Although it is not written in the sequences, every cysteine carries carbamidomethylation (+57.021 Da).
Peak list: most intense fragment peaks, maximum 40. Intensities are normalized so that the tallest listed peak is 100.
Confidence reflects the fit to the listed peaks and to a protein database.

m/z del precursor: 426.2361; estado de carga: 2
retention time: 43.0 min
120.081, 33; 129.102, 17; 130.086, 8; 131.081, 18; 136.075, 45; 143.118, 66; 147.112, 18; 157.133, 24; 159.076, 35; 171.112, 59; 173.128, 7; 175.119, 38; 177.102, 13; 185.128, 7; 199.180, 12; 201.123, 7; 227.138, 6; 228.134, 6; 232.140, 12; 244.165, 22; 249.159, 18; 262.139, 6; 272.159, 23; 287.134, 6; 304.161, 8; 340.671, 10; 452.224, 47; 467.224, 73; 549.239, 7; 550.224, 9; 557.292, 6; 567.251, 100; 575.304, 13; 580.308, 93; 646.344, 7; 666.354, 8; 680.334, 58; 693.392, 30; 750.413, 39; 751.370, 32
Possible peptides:
* TGLLYER [0.99]
PTMs: none | Molecular formula: C38H62N10O12 | Precursor error: +3.3 ppm | Explained intensity: 53% | Bonds covered: 6 of 6 | Neutral mass: 850.458 Da | Residues the ladder does not order: none
Matched peaks: a2 at 131.081 | Y immonium at 136.075 | int. GL-CO at 143.118 | b2 at 159.076 | int. GL at 171.112 | y1 at 175.119 | a3 at 244.165 | b3 at 272.159 | y2-NH3 at 287.134 | y2 at 304.161 | y3 at 467.224 | y4 at 580.308 | y5 at 693.392 | y6 at 750.413

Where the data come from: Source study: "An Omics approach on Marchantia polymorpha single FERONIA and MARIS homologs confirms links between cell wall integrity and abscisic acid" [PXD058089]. Organism(s): Marchantia polymorpha. Proteolysis was carried out with trypsin. These are HCD spectra acquired on Q Exactive Plus.